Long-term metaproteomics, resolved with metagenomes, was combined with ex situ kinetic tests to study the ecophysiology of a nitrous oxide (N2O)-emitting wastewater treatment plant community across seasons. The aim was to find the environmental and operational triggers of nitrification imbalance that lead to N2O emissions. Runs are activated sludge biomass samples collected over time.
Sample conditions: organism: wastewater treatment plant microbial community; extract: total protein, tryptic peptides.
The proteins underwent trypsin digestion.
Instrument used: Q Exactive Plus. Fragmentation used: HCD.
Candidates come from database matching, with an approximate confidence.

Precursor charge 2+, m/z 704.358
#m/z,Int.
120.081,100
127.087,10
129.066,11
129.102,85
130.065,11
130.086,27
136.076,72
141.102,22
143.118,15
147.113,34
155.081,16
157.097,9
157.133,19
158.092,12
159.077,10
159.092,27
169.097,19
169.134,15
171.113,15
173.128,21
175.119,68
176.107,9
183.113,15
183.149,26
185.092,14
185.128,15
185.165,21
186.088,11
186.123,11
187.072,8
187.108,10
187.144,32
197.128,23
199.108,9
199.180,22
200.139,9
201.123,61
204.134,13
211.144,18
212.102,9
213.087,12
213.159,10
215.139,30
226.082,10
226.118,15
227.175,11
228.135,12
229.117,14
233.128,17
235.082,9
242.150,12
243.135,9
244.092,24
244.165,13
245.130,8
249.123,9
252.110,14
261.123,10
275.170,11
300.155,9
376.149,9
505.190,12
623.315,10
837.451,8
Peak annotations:
  147.113 y1 +K
  204.134 y2 +G
  275.170 y3 +A
  623.315 y6 +ANY
  837.451 y8 +TL
  229.117 b2 +DL
  129.102 y1-H2O
  130.086 y1-NH3
  186.123 y2-H2O
  187.108 y2-NH3
  201.123 a2
  136.076 Y immonium
Rank 1: DLQDVTLANYAGK (very strong, 99%)
Elemental formula: C61H98N16O22 | Matched intensity: 28% | Source protein: Thiol peroxidase (tpx, A0A285BWB7) | Residues: 31-43 | Order taken from the database: D1-L2, Q3-V5, T6-L7, A8-Y10